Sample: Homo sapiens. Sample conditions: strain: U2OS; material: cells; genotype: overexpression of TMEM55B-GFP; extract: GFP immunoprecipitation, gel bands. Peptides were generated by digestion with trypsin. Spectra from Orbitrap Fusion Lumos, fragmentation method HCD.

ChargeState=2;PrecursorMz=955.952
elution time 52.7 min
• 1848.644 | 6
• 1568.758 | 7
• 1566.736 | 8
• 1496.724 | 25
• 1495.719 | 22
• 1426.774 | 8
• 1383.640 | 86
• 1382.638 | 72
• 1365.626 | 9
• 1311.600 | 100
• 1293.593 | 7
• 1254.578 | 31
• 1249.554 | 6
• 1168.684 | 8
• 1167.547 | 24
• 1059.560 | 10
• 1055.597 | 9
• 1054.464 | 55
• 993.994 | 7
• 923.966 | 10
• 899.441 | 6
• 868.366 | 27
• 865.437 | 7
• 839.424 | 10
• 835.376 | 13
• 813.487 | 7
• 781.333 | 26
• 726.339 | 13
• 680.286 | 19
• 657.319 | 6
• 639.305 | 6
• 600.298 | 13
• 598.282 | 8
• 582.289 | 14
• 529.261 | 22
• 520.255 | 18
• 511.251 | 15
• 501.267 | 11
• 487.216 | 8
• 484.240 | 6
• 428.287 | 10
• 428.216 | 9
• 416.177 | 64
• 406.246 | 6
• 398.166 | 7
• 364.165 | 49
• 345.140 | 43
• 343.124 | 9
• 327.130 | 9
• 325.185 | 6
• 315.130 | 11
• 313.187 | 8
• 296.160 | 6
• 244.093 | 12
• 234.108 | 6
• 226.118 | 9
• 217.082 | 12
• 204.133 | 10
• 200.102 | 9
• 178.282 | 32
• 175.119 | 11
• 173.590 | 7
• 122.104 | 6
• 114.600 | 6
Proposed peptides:
#1 TDQALAGSLVSSTC(cam)GVC(cam)GK (confidence 99%)
Formula: C76H131N23O30S2 | Calculated mass: 1909.8874 Da | Intensity explained: 77% | Backbone bonds with an ion: 14 of 18 | Protein match: MICAL-like protein 2 (MICALL2, Q8IY33) | Protein's organism: Homo sapiens
Explained peaks: y13 1311.600, y14 M+1 1383.640, y14 1382.638, b4 416.177, y10 1054.464, y3 364.165, b3 345.140, y12 1254.578, y8 868.366, y7 781.333, y15 M+1 1496.724, y11 1167.547, y15 1495.719, b5 529.261, y6 680.286, y5 520.255, b5-H2O 511.251, b6-H2O 582.289, b8-H2O 726.339, b6 600.298, b2 217.082, internal DQ 244.093, a5 501.267, internal DQA 315.130, b9-H2O 839.424, y2 204.133, internal QA 200.102, b3-H2O 327.130, internal DQAL 428.216, internal QAL 313.187, b4-H2O 398.166, y13-H2O 1293.593, b7 657.319, b7-H2O 639.305